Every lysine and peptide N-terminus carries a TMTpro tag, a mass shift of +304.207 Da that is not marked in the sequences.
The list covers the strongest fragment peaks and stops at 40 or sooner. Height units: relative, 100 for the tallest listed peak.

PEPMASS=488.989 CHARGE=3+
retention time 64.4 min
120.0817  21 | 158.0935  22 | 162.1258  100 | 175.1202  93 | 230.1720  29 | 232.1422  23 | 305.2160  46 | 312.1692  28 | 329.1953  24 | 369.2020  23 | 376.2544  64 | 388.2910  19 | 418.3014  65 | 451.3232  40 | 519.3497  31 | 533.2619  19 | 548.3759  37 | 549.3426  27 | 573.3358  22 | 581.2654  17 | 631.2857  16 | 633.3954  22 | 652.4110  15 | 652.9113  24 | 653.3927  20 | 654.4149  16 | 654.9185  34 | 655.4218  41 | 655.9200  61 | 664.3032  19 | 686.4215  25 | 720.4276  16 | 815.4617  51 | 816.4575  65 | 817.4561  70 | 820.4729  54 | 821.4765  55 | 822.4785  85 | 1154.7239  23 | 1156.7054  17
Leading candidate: RELITPK 60%
Ion assignments: whole tag at 305.2160 | y1 at 451.3232 | y2 at 548.3759 | b2-NH3 at 573.3358 | b3-NH3 at 686.4215

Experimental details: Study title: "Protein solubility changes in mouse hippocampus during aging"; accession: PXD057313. This one is from Mus musculus. Sample details: run type: fraction series; material: hippocampus; fraction: 9. The sample was digested using trypsin. Which instrument and fragmentation? Orbitrap Exploris 480 and HCD.